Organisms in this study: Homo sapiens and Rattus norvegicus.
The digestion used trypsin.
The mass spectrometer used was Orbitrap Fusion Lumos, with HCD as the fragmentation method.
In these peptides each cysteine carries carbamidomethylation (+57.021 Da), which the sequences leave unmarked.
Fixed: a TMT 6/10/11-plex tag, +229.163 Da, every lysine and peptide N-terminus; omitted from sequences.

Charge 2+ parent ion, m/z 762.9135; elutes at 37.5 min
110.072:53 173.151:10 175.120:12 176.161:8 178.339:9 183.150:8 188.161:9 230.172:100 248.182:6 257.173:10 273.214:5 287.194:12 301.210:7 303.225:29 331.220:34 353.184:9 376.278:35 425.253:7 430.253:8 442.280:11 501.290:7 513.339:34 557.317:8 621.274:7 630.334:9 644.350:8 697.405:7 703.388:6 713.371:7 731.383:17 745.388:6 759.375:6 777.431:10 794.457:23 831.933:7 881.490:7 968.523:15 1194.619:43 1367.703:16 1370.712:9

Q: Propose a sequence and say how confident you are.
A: TPESSPPGTPIGR
Est. probability: 0.99

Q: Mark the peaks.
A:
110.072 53 ?
173.151 10 ?
175.120 12 y1
176.161 8 ?
178.339 9 ?
183.150 8 ?
188.161 9 ?
230.172 100 cleaved tag
248.182 6 ?
257.173 10 ?
273.214 5 ?
287.194 12 ?
301.210 7 ?
303.225 29 a1
331.220 34 b1
353.184 9 internal-PPGT
376.278 35 ?
425.253 7 y4-NH3
430.253 8 ?
442.280 11 y4
501.290 7 ?
513.339 34 ?
557.317 8 b3
621.274 7 ?
630.334 9 ?
644.350 8 b4
697.405 7 y7
703.388 6 a5
713.371 7 b5-H2O
731.383 17 b5
745.388 6 ?
759.375 6 ?
777.431 10 y8-NH3
794.457 23 y8
831.933 7 ?
881.490 7 y9
968.523 15 y10
1194.619 43 y12
1367.703 16 ?
1370.712 9 ?